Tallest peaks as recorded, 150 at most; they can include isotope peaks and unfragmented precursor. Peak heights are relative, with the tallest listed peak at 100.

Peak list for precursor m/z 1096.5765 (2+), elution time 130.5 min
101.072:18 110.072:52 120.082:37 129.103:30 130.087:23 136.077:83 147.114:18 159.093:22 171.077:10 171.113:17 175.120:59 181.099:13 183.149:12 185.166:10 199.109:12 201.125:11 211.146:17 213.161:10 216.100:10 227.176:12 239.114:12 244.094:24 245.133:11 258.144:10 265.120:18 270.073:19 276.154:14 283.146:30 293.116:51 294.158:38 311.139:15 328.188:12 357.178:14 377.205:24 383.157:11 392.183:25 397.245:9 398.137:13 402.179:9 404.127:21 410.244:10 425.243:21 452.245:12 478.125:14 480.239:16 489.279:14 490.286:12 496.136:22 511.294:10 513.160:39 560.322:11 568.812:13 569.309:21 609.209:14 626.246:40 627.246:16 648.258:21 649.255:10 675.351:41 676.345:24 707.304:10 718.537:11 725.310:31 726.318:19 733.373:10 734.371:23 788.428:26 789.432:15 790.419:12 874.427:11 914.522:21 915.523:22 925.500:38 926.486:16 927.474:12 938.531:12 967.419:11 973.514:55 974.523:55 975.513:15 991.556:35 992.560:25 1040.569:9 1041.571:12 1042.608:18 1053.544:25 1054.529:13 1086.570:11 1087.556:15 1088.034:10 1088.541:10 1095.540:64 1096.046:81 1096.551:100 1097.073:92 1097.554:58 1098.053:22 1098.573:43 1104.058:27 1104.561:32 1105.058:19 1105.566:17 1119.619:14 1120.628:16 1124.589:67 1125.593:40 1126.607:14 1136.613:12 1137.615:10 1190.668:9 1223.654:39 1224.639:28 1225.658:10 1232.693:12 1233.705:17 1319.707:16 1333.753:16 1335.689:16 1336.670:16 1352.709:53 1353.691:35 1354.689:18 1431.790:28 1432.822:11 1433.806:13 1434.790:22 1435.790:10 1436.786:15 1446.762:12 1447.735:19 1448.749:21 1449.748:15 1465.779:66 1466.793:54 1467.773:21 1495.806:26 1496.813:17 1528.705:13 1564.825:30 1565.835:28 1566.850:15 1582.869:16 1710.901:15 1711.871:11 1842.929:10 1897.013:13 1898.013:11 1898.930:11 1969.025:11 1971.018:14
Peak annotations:
- y16²⁺, 974.523
- immonium F, 120.082
- y1-H2O, 129.103
- y12, 1431.790
- y3, 377.205
- y1-NH3, 130.087
- y8 M+1, 915.523
- y8, 914.522
- b5, 648.258
- y1, 147.114
- y9, 1042.608
- immonium Q, 101.072
- p-H2O²⁺, 1087.556
- y2, 276.154
- b2, 245.133
- b7, 874.427
- y2-H2O, 258.144
Candidate: LMC[+57.0215]DQILEFKPDLVITEK (high)
PTMs: carbamidomethylation on C3; Calculated mass: 2191.1269 Da; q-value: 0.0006; Protein: T-complex protein 1 subunit gamma (CCT3, Q5AK16); Position in protein: 277-294; Stretches of unproven order: L1-M2, C3-Q5, E8-F9, P11-I15

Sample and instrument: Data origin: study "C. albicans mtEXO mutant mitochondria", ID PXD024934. organism=Candida albicans. Sample details: material: isolated mitochondria; extract: FASP trypsin digest. enzyme=trypsin. Instrument = LTQ Orbitrap Elite; fragmentation = HCD.